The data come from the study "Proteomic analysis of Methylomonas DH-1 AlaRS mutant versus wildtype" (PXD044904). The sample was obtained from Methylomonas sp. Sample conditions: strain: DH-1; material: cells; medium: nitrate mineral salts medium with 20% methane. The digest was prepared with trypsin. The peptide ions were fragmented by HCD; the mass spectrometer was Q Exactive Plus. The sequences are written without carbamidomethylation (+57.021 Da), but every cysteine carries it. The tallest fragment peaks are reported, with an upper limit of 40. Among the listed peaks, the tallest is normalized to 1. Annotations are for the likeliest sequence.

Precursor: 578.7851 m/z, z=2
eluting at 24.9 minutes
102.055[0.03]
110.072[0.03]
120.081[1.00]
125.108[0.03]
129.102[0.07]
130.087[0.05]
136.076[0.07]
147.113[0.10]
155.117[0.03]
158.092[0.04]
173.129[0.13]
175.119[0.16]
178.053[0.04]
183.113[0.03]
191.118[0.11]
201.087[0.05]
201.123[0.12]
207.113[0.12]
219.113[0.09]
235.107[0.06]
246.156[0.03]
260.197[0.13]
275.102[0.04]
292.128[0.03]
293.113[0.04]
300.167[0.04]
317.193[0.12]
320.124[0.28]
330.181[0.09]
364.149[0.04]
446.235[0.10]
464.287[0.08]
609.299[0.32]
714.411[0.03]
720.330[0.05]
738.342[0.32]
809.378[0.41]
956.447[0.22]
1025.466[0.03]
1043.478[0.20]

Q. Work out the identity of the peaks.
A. Imm-E (102.055), Imm-F (120.081), Imm-Y (136.076), y1-NH3 (158.092), a2 (173.129), y1 (175.119), b2-H2O (183.113), int. FA-CO (191.118), int. AE (201.087), b2 (201.123), int. SF-CO (207.113), int. FA (219.113), int. SF (235.107), y2 (246.156), int. EY-H2O (275.102), int. EY (293.113), y3-NH3 (300.167), y3 (317.193), b3-H2O (330.181), int. AEY (364.149), y4 (446.235), y5 (609.299), y6-H2O (720.330), y6 (738.342), y7 (809.378), y8 (956.447), y9-H2O (1025.466), y9 (1043.478)

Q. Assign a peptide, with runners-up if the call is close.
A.
  LSFAEYEAAR 99%

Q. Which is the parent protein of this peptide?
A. Lipoprotein (A1356_10140, A0AA91I5T6, Methylomonas koyamae), residues 80 to 89; the same sequence is also encoded elsewhere (other genes: 1).

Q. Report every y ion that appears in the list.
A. y1, y2, y3, y4, y5, y6, y7, y8 and y9.